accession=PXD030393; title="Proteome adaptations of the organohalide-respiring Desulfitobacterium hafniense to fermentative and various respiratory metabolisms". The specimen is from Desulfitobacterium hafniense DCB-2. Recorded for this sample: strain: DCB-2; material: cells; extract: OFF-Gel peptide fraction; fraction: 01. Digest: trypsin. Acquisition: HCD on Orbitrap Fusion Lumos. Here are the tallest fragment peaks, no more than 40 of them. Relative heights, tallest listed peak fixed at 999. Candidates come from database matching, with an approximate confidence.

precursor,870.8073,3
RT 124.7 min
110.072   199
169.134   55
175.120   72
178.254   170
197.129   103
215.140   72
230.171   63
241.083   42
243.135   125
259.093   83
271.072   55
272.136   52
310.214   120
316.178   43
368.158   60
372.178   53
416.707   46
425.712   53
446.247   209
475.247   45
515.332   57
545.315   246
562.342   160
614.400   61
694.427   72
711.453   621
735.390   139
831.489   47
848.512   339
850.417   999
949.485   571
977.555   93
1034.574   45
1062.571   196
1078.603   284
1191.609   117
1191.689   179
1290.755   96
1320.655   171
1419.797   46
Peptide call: (tmt)-SEVW(kyn)DVLEEVITEHPVLLNR (prob. 0.90)
Mods: a TMT 6/10/11-plex tag on the N-terminus and oxidation to kynurenine on W4 | Molecular formula: C114[13C]4H189N28[15N]O37 | Precursor mass error: +3.7 ppm | Cleavages seen: 16 of 19 | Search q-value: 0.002 | Protein: DNA-directed RNA polymerase subunit beta' (rpoC, Q250N9) | Location: 401-420 | Observed mass: 2609.400 Da
What each peak is:
110.072   199 <immonium H>
169.134   55 <internal PV-CO>
175.120   72 <y(1)>
178.254   170 <unassigned>
197.129   103 <internal PV>
215.140   72 <internal IT>
230.171   63 <intact tag>
241.083   42 <internal EE-H2O>
243.135   125 <internal LE>
259.093   83 <internal EE>
271.072   55 <unassigned>
272.136   52 <y(2)-NH3>
310.214   120 <internal PVL>
316.178   43 <unassigned>
368.158   60 <internal TEH>
372.178   53 <internal LEE>
416.707   46 <unassigned>
425.712   53 <unassigned>
446.247   209 <b(2)>
475.247   45 <unassigned>
515.332   57 <y(4)>
545.315   246 <b(3)>
562.342   160 <unassigned>
614.400   61 <y(5)>
694.427   72 <y(6)-NH3>
711.453   621 <y(6)>
735.390   139 <b(4)>
831.489   47 <y(7)-NH3>
848.512   339 <y(7)>
850.417   999 <b(5)>
949.485   571 <b(6)>
977.555   93 <y(8)>
1034.574   45 <a(7)>
1062.571   196 <b(7)>
1078.603   284 <y(9)>
1191.609   117 <b(8)>
1191.689   179 <y(10)>
1290.755   96 <y(11)>
1320.655   171 <b(9)>
1419.797   46 <y(12)>